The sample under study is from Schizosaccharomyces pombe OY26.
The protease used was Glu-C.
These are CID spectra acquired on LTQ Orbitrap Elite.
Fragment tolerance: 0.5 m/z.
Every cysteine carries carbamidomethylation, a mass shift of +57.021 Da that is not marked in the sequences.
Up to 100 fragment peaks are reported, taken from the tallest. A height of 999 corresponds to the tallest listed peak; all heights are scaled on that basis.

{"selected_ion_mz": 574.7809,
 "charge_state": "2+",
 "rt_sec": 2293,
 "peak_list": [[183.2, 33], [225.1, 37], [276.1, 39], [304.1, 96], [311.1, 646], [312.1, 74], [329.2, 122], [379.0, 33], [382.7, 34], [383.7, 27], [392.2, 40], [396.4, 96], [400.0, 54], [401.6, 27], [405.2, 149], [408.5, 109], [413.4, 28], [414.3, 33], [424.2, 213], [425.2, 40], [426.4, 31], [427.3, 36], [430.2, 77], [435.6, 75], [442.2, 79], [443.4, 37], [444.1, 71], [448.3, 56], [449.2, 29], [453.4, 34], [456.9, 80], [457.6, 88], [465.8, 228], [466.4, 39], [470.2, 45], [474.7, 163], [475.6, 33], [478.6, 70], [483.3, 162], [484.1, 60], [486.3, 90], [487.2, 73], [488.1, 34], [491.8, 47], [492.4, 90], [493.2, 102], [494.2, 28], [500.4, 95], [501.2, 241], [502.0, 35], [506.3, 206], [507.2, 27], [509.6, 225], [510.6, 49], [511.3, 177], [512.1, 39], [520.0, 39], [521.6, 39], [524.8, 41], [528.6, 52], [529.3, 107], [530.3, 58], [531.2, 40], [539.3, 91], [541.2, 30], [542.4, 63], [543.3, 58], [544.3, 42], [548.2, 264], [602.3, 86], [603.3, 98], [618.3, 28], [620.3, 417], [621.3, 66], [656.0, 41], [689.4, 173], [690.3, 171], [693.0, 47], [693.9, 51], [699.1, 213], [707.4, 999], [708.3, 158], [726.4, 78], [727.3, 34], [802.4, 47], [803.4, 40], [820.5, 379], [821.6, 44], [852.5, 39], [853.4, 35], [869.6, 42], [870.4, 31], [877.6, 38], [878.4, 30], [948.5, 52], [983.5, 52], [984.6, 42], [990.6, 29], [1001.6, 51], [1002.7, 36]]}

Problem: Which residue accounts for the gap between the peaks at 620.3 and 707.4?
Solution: The interval measures 87.1 and matches serine (S), residue mass 87.0.

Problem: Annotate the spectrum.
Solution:
183.2: b2-H2O
304.1: y2
311.1: b3-H2O
329.2: b3
405.2: y3
414.3: a4
424.2: b4-H2O
442.2: b4
465.8: y8-H2O^2+
474.7: y8^2+
506.3: y4
507.2: y4 iso1
511.3: b5-H2O
512.1: b5-H2O iso1
529.3: b5
602.3: y5-H2O
603.3: y5-NH3
620.3: y5
621.3: y5 iso1
689.4: y6-H2O
707.4: y6
708.3: y6 iso1
726.4: b7-H2O
802.4: y7-H2O
820.5: y7
821.6: y7 iso1
948.5: y8
983.5: b9-H2O

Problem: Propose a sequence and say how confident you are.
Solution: EAQLSNTTRE
Confidence: confident, 99%